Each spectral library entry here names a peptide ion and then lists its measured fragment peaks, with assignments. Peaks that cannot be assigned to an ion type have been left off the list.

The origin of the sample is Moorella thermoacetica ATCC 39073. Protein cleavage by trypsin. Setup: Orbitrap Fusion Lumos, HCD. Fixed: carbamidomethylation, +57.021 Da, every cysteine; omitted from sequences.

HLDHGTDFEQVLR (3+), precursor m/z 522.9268
110.072 ... 63 <imm H>,
120.081 ... 89 <imm F>,
175.119 ... 100 <y1>,
252.123 ... 32 <b4^2>,
280.632 ... 28 <b5^2>,
288.204 ... 27 <y2>,
379.665 ... 31 <b7-H2O^2>,
388.671 ... 91 <b7^2>,
515.329 ... 60 <y4>,
644.375 ... 62 <y5>,
791.443 ... 65 <y6>,
906.473 ... 49 <y7>
Conf.: firm, 99%

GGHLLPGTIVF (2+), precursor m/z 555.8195
120.081 ... 49 <imm F>,
166.087 ... 34 <y1>,
185.165 ... 7 <internal IV-CO>,
199.181 ... 33 <internal LL-CO>,
213.160 ... 5 <internal IV>,
227.176 ... 43 <internal LL>,
252.109 ... 13 <b3>,
265.155 ... 33 <y2>,
337.198 ... 6 <a4>,
358.199 ... 14 <b8-H2O^2>,
365.193 ... 39 <b4>,
367.203 ... 17 <b8^2>,
369.214 ... 5 <internal LPGT>,
414.740 ... 8 <b9-H2O^2>,
423.747 ... 5 <b9^2>,
450.282 ... 15 <a5>,
468.281 ... 4 <internal PGTIV>,
478.278 ... 100 <b5>,
632.354 ... 5 <b7>,
705.408 ... 7 <a8>,
715.390 ... 51 <b8-H2O>,
733.400 ... 87 <b8>,
818.489 ... 9 <a9>,
828.474 ... 46 <b9-H2O>,
846.484 ... 66 <b9>,
945.555 ... 9 <b10>
Conf.: firm, 99%